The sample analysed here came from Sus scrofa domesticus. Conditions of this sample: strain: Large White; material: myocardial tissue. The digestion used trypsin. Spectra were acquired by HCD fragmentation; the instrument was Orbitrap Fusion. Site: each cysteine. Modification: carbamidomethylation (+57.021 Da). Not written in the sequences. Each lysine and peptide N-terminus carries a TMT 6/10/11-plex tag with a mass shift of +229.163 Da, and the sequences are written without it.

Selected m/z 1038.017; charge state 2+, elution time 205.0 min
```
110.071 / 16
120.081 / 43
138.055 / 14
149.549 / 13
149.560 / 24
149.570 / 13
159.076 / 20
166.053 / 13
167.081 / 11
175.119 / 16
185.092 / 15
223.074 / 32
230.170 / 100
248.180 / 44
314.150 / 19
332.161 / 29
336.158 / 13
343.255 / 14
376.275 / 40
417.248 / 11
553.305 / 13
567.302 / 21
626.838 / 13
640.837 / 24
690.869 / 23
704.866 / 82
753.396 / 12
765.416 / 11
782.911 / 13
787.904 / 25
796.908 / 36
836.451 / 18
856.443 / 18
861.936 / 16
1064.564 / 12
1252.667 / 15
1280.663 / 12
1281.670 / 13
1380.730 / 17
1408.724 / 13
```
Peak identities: 166.053 [y1 +M[Oxidation]] | 223.074 [y2 +G] | 336.158 [y3 +I] | 567.302 [b7 2+] | 1280.663 [b8 +F] | 640.837 [b8 2+] | 1408.724 [b9 +Q] | 704.866 [b9 2+] | 753.396 [b10 2+ +P] | 796.908 [b11 2+ +S] | 159.076 [y2-CH4SO] | 787.904 [b11-H2O 2+] | 861.936 [b12-NH3 2+] | 1252.667 [a8] | 1380.730 [a9] | 314.150 [int PSF-H2O] | 332.161 [int PSF] | 120.081 [imm. F] | 230.170 [whole tag] | 1281.670 [b8 M+1]
Match: FRCPETLFQPSFIGM[Oxidation] [99%]
Molecular formula: C92[13C]4H144N21[15N]O25S2
Intensity explained: 61%
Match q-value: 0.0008
Neutral mass: 2074.019 Da
Peptide ends: one end was not made by the enzyme
Stretches of unproven order: F1-L7